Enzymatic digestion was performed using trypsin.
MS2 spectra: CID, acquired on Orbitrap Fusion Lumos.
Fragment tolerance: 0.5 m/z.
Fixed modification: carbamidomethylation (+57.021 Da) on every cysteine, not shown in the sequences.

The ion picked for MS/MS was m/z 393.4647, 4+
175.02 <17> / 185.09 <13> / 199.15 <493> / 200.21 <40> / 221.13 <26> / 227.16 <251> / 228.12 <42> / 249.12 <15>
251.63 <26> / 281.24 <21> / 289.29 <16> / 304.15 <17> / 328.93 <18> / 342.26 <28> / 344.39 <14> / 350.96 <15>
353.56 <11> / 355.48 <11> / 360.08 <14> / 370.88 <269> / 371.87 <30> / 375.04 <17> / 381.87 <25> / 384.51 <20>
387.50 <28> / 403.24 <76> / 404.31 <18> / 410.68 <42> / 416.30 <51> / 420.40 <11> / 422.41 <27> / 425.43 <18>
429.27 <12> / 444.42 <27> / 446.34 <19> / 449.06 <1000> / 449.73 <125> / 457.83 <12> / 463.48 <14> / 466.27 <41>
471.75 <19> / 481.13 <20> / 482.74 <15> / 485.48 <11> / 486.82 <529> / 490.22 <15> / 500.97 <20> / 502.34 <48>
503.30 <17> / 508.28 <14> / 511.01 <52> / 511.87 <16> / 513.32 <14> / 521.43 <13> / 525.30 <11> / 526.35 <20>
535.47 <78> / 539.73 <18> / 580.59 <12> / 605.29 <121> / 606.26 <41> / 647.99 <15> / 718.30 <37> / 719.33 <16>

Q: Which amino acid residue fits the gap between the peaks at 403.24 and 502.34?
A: gap=99.10; residue=valine (V); residue mass=99.07

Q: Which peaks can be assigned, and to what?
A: 403.24 [y3]; 502.34 [y4]; 251.63 [y4++]; 370.88 [y6++]; 449.06 [y11+++]; 486.82 [y12+++]; 227.16 [b2]; 342.26 [b3]; 416.30 [b7++]; 535.47 [b9++]; 199.15 [a2]; 404.31 [y3 M+1]; 503.30 [y4 M+1]

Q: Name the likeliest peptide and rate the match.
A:
  LLDAFRDTHVVER, probability 0.99